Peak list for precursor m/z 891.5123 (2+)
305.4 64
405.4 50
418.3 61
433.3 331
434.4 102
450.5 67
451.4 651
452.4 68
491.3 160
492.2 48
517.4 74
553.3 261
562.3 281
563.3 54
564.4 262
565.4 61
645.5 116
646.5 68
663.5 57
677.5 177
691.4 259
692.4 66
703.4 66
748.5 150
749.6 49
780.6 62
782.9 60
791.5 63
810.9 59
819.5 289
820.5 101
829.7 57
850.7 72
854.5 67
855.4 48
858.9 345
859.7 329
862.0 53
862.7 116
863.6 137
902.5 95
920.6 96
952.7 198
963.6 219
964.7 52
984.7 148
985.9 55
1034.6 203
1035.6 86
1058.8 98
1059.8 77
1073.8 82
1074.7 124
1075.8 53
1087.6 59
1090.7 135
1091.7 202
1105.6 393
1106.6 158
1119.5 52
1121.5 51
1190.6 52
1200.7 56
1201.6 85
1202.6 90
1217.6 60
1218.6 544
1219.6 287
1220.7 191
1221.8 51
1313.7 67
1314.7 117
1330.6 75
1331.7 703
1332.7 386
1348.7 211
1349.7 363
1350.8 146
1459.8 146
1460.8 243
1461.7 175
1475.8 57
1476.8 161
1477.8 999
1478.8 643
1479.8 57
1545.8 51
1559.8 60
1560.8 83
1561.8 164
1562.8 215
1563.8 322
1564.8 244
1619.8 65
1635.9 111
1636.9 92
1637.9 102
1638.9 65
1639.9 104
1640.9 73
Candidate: (itraq8)-QEEQTNALLK(itraq8) - 0.99
Modified residues: an iTRAQ 8-plex tag on the N-terminus and an iTRAQ 8-plex tag on K10; Chemical formula: C63[13C]14H132N20[15N]2O25; Theoretical neutral mass: 1781.0144 Da; Matched intensity: 50%; Bond coverage: 9 of 9; Precursor neutral mass: 1781.010 Da
Peak labels:
b9	1331.7
y1	451.4
b8	1218.6
b7	1105.6
b9 isotope	1332.7
y9	1349.7
b1	433.3
b4	819.5
b8 isotope	1219.6
b2	562.3
y2	564.4
b3	691.4
y6	963.6
b6	1034.6
y7	1091.7
y8	1220.7
y3	677.5
b7 isotope	1106.6
y4	748.5
y9 isotope	1350.8
y7-NH3	1074.7
b9-NH3	1314.7
y5	862.7
b4 isotope	820.5
b5-H2O	902.5
b6 isotope	1035.6
b8-NH3	1201.6
y7-H2O	1073.8
y1 isotope	452.4
b9-H2O	1313.7
b3 isotope	692.4
a4	791.5
y2 isotope	565.4
b7-H2O	1087.6
a3	663.5
b8-H2O	1200.7
b2 isotope	563.3
y7-NH3 isotope	1075.8
y6 isotope	964.7
a8	1190.6
y8 isotope	1221.8
a1	405.4
y4 isotope	749.6

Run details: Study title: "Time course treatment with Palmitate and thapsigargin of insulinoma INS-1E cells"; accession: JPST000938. The sample analysed here came from Rattus rattus. Sample conditions: material: INS-1E insulinoma cells; strain: INS-1E. Protein digestion was performed with trypsin. Run on LTQ Orbitrap Velos, fragmented with CID. Fragment m/z values are accurate only to about 0.5.